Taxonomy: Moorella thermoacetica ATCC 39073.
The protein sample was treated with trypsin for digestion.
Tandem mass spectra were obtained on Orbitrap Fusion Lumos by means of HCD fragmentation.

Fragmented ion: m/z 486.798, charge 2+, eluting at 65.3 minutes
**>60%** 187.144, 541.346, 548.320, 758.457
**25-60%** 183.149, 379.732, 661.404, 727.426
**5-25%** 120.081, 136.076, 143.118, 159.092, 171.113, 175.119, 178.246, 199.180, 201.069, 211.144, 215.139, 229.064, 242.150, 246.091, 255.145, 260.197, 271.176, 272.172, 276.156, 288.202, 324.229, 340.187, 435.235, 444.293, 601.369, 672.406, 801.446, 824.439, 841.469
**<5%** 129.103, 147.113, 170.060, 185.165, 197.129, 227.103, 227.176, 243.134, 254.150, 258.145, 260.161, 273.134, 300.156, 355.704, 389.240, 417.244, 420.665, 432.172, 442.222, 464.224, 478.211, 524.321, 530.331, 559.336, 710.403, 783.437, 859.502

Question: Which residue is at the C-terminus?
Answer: The residue is arginine (R).

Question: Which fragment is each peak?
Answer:
ion	m/z
y1	175.119
y2	272.172
y3	435.235
y4	548.320
y5	661.404
y6	758.457
y6^2+	379.732
b2	215.139
y2-NH3	255.145
b2-H2O	197.129
a2	187.144
internal LP-CO	183.149
internal LL-CO	199.180
internal LP	211.144
internal LL	227.176
internal LPL	324.229
Imm-Y	136.076

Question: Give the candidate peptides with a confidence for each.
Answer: TLPLLYPR - secure, 99%
Another precursor seems to contribute: MNWPGVIR [z=2] - b2 246.091, y2 288.202, b3 432.172, y4 444.293, y5 541.346, y6 727.426, y7 841.469